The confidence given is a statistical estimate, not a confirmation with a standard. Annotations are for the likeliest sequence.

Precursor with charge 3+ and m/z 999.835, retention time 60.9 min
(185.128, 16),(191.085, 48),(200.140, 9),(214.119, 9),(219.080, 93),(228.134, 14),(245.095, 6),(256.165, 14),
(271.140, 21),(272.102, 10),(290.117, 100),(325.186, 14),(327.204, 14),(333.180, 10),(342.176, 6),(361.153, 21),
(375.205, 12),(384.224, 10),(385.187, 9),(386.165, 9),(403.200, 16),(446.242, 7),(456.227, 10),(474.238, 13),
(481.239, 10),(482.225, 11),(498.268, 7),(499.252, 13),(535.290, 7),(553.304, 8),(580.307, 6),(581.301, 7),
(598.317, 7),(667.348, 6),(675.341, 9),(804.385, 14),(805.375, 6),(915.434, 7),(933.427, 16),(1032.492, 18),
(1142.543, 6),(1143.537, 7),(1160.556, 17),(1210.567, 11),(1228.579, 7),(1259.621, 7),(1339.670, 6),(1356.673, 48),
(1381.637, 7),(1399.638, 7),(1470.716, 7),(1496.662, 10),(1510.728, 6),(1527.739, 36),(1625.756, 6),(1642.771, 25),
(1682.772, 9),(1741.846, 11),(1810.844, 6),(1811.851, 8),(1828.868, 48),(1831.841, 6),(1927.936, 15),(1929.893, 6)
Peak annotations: 333.180: y(3), 675.341: y(6), 804.385: y(7), 933.427: y(8), 1032.492: y(9), 1160.556: y(10), 1259.621: y(11), 1356.673: y(12), 1470.716: y(13), 1527.739: y(14), 1642.771: y(15), 1741.846: y(16), 1828.868: y(17), 1927.936: y(18), 219.080: b(2), 290.117: b(3), 403.200: b(4), 474.238: b(5), 1142.543: y(10)-18, 1143.537: y(10)-17, 1810.844: y(17)-18, 1811.851: y(17)-17, 385.187: b(4)-18, 456.227: b(5)-18, 191.085: a(2), 375.205: a(4), 446.242: a(5), 185.128: internal-AI, 200.140: internal-NL-28, 214.119: internal-VN, 228.134: internal-NL, 256.165: internal-AIA, 271.140: internal-VNG, 325.186: internal-PVQ, 327.204: internal-VNL, 342.176: internal-AVNG, 384.224: internal-GVNL, 386.165: internal-VDGN
Suggested sequence: SMAIAVNGVNLVSVDGNPVQVEERADADK [99%]
PTMs: none
Chemical formula: C125H209N37O46S
Bonds covered: 18 of 28
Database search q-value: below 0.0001
Protein match: Uncharacterized protein (LMXM_31_3010, E9B384)
Protein's organism: Leishmania mexicana
Order not fixed by the main ion series: S1-M2, V6-L11, R24-D26, A27-K29

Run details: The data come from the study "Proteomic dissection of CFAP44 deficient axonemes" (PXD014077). Sample source (organism): Leishmania mexicana MHOM/GT/2001/U1103. Sample details: strain: MHOM/GT/2001/U1103 Cas9 T7; material: flagellar skeletons (axonemes) of promastigotes; genotype: parental (Cas9 T7); extract: detergent- and salt-insoluble flagellar skeleton fraction. The peptides come from proteins digested with trypsin. Acquired on Q Exactive with HCD.